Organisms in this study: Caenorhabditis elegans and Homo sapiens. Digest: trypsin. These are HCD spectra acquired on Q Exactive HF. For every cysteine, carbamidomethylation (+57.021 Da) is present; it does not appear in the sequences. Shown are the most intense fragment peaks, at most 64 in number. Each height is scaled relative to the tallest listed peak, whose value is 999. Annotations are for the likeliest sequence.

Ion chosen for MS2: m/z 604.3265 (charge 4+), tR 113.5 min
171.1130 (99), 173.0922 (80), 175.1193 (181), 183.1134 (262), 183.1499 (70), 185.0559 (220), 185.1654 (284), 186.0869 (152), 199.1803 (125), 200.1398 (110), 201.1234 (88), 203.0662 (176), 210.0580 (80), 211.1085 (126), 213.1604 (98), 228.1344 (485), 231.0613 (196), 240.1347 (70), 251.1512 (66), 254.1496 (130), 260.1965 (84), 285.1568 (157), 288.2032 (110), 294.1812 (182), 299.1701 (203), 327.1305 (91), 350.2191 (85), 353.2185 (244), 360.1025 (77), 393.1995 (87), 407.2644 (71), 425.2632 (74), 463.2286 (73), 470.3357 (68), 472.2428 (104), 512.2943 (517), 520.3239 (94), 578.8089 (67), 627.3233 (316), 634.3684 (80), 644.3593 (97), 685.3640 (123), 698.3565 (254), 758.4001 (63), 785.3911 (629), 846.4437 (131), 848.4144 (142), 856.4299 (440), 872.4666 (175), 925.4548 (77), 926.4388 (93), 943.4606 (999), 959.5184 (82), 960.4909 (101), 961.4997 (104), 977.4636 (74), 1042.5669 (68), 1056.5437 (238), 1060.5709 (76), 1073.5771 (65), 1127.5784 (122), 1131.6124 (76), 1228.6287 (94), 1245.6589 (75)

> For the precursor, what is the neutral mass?
(m/z − 1.00728) × 4 = 2413.277 Da.

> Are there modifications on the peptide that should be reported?
Negative.

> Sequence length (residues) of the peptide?
23 residues in total.

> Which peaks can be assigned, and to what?
- 943.4606: y9+
- 785.3911: y7+
- 512.2943: y4+
- 228.1344: b2+
- 856.4299: y8+
- 627.3233: y5+
- 185.1654: internal VL-CO
- 183.1134: internal IS-H2O
- 698.3565: y6+
- 1056.5437: y10+
- 185.0559: internal DS-H2O
- 299.1701: b3+
- 175.1193: y1+
- 203.0662: internal DS
- 285.1568: internal NAV
- 186.0869: internal NA
- 211.1085: b2-NH3+
- 1127.5784: y11+
- 200.1398: a2+
- 288.2032: y2+
- 171.1130: internal AV
- 213.1604: internal VL
- 644.3593: b12++
- 1228.6287: y12+
- 926.4388: y9-NH3+
- 327.1305: internal PDN
- 201.1234: internal IS
- 393.1995: y7++
- 350.2191: internal VLH
- 173.0922: internal TA
- 925.4548: y9-H2O+
- 425.2632: y3+
- 463.2286: y9-H2O++
- 251.1512: internal LH
- 1073.5771: b10+

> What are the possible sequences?
INAVVLHPDNITAISASADSHIR
Probability: 0.99

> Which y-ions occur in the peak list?
y1, y2, y3, y4, y5, y6, y7, y8, y9, y10, y11 and y12.

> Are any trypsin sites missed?
The peptide contains none.